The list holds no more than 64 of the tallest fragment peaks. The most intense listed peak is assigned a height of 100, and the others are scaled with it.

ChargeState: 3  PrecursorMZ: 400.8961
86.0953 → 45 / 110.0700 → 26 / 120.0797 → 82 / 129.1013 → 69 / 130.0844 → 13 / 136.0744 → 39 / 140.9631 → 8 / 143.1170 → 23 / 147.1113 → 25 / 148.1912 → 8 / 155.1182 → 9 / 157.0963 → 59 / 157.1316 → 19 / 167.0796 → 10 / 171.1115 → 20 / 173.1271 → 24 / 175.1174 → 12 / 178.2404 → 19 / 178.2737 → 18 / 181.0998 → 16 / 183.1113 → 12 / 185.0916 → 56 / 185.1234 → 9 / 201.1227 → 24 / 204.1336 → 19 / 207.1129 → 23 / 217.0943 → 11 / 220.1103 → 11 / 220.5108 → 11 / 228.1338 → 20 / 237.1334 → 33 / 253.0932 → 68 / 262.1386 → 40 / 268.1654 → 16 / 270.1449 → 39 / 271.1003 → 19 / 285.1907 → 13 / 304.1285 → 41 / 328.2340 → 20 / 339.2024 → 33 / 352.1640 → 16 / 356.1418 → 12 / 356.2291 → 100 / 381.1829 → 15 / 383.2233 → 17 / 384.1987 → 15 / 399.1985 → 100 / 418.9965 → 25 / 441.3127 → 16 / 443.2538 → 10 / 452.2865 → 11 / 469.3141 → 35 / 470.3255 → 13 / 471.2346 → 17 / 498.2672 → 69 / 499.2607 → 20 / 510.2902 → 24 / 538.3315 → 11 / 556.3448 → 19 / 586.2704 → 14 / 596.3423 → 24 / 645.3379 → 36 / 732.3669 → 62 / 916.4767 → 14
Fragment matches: y1+ = 147.1113, y2+ = 262.1386, y3+ = 399.1985, y4+ = 498.2672, y5+ = 645.3379, y6+ = 732.3669, y8+ = 916.4767, b3+ = 285.1907, b4+ = 356.2291, b5+ = 469.3141, b6+ = 556.3448, y1-H2O+ = 129.1013, y1-NH3+ = 130.0844, y3-H2O+ = 381.1829, b3-NH3+ = 268.1654, b4-NH3+ = 339.2024, b5-NH3+ = 452.2865, b6-H2O+ = 538.3315, a4+ = 328.2340, internal-VA-CO = 143.1170, internal-GV = 157.0963, internal-VA = 171.1115, internal-IS-CO = 173.1271, internal-IS-H2O = 183.1113, internal-IS = 201.1227, internal-GVA = 228.1338, internal-VH = 237.1334, internal-HD = 253.0932, internal-VHD = 352.1640, internal-SFVH = 471.2346, imm. L/I = 86.0953, imm. H = 110.0700, imm. F = 120.0797
Proposed peptide: KGVAISFVHDK (confidence 99%)
Mods: none
Calculated mass: 1199.6663 Da
Matched intensity: 67%
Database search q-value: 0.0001
Residues the ladder does not order: K1-V3

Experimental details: Proteolytic enzyme: trypsin. Which fragmentation method? HCD.